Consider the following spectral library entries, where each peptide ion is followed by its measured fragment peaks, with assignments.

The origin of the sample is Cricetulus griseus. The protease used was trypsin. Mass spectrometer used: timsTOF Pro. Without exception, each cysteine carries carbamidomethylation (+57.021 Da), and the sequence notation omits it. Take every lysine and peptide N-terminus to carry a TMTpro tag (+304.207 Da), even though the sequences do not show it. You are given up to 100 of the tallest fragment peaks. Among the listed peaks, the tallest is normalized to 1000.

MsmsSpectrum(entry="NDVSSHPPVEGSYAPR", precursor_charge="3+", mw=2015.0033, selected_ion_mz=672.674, data=[(267.290, 1000), (265.284, 968), (261.270, 716), (255.249, 651), (251.250, 602), (259.264, 601), (110.071, 525, "immonium H"), (975.487, 488, "y9"), (1072.541, 373, "y10"), (779.379, 287, "y7"), (169.134, 281), (136.076, 255, "immonium Y"), (807.417, 223, "b5"), (720.381, 186, "b4"), (534.285, 162, "b2"), (650.324, 145, "y6"), (878.438, 141, "y8"), (789.404, 134, "b5-H2O"), (916.491, 124), (633.347, 106, "b3"), (197.129, 88), (175.118, 87, "y1"), (1861.001, 79), (305.218, 72), (315.178, 70), (122.071, 69), (229.142, 65), (702.374, 64, "b4-H2O"), (333.168, 61), (279.154, 61), (2017.173, 57), (116.070, 47), (301.220, 46), (141.078, 41), (317.158, 40, "y6-NH3++"), (313.186, 38), (287.140, 34), (1191.580, 34, "y11-H2O"), (1423.632, 33), (433.255, 32), (221.126, 31), (686.312, 31), (773.394, 31), (241.090, 31), (359.178, 31), (295.162, 30), (1828.036, 30), (177.107, 29), (1056.521, 28), (383.191, 28, "internal PVEG"), (512.261, 27, "b7-H2O++"), (457.218, 25), (419.265, 25), (361.209, 25), (179.107, 25), (870.403, 24), (303.183, 23), (930.521, 23), (605.344, 23), (801.381, 22), (1015.526, 22), (691.357, 22), (761.406, 20), (1187.577, 19), (641.341, 18), (847.450, 18), (223.109, 18), (369.127, 18), (755.355, 17), (957.480, 17, "y9-H2O"), (923.442, 17), (951.473, 17), (898.466, 17), (943.435, 17), (545.248, 16), (945.486, 15), (268.147, 15), (888.568, 15), (803.390, 15), (719.384, 15), (743.373, 15), (612.317, 15), (1185.541, 14), (338.173, 14), (632.365, 14), (670.348, 14), (746.872, 14, "b12-H2O++"), (822.397, 14), (1083.641, 14), (492.210, 14), (429.213, 13), (453.148, 13), (511.787, 13), (959.455, 13), (210.092, 12), (255.146, 12, "y2-NH3"), (619.884, 12), (661.353, 12), (456.207, 12), (991.429, 12)])
Certainty: 99%